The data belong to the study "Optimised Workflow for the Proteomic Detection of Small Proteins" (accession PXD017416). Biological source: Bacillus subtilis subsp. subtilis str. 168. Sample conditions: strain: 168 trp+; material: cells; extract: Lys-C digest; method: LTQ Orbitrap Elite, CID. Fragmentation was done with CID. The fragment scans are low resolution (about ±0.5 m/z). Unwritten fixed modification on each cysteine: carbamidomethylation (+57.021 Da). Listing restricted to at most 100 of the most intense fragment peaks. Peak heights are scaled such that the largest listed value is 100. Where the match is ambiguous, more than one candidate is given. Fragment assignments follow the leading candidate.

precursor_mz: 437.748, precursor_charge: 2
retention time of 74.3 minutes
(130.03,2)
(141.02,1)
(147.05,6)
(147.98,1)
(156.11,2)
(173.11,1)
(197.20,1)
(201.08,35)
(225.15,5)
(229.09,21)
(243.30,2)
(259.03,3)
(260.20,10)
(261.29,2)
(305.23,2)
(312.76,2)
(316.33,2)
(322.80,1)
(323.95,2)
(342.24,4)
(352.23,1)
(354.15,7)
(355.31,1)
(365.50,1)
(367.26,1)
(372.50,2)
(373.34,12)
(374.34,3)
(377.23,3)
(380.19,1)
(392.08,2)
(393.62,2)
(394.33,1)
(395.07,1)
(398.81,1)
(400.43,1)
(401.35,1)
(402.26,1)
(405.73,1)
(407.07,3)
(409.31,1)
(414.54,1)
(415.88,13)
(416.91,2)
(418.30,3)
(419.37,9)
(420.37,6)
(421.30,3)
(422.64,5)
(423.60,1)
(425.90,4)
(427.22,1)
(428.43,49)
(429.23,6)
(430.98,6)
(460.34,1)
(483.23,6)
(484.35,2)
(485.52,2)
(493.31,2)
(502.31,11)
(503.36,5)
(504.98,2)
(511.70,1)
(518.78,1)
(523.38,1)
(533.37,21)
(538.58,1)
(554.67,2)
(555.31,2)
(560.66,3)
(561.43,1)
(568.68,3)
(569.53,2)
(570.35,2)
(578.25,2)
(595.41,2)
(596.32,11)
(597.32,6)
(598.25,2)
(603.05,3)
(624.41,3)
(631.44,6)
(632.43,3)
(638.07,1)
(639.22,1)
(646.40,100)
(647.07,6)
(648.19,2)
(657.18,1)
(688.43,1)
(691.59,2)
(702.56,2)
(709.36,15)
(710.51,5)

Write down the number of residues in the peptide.
A total of 8 residues.

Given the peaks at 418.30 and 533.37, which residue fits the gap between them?
The match is aspartate (D): gap 115.07, residue mass 115.03.

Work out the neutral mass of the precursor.
873.481 Da, calculated as (m/z − 1.00728) × 2.

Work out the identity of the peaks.
y1 at 147.05, y4 at 418.30, y5 at 533.37, y6 at 646.40, b2 at 229.09, b3 at 342.24, b5 at 570.35, a2 at 201.08, p-H2O^2 at 428.43

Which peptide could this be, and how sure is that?
DIIDISAK, probability 0.90

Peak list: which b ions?
b2, b3 and b5.

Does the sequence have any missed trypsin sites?
No missed cleavages.